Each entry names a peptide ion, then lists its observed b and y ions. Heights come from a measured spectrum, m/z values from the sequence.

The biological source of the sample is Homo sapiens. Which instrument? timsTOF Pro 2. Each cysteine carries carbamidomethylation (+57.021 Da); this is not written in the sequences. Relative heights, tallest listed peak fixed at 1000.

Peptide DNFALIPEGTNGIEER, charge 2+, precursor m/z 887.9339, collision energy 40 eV
377.1456/688 <b3+>
433.2041/175 <y3+>
448.1827/892 <b4+>
561.2667/747 <b5+>
674.3508/1000 <b6+>
717.3526/439 <y6+>
818.4003/595 <y7+>
875.4218/442 <y8+>
1004.4644/379 <y9+>
1101.5171/595 <y10+>
1214.6012/368 <y11+>
1327.6852/405 <y12+>

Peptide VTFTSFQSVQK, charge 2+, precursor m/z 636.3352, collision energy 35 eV
275.1714/935 <y2+>
449.2395/735 <b4+>
461.2718/535 <y4+>
536.2715/729 <b5+>
589.3304/794 <y5+>
736.3988/589 <y6+>
823.4308/492 <y7+>
898.4305/648 <b8+>
924.4785/1000 <y8+>
1071.5470/497 <y9+>
1172.5946/535 <y10+>

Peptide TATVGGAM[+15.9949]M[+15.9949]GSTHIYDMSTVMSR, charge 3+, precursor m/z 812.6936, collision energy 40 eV
262.1510/590 <y2+>
274.1397/1000 <b3+>
373.2082/387 <b4+>
393.1915/440 <y3+>
430.2296/353 <b5+>
492.2599/487 <y4+>
558.2882/563 <b7+>
670.3103/513 <y11++>
680.3396/313 <y6+>
705.3236/330 <b8+>
792.8609/273 <y14++>
811.3801/247 <y7+>
813.3503/523 <b16++>
866.3786/550 <y15++>
926.4070/203 <y8+>
975.4149/343 <y17++>
1003.9256/660 <y18++>
1032.4363/797 <y19++>
1081.9705/337 <y20++>
1089.4703/307 <y9+>
1132.4944/127 <y21++>
1202.5544/247 <y10+>
1339.6133/297 <y11+>

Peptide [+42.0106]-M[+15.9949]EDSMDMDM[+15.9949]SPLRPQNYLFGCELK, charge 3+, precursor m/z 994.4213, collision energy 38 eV
434.1228/102 <b3+>
521.1548/628 <b4+>
606.2916/588 <y5+>
652.1953/288 <b5+>
684.8345/606 <y11++>
753.3600/133 <y6+>
762.8850/549 <y12++>
767.2222/442 <b6+>
807.3011/1000 <b13++>
867.9534/996 <y14++>
1042.5006/580 <y17++>
1108.0209/699 <y18++>
1114.9520/553 <b18++>
1160.3251/381 <b9+>
1165.5343/730 <y19++>
1274.5706/575 <y21++>
1332.0841/403 <y22++>
1368.6616/301 <y11+>
1396.6053/788 <y23++>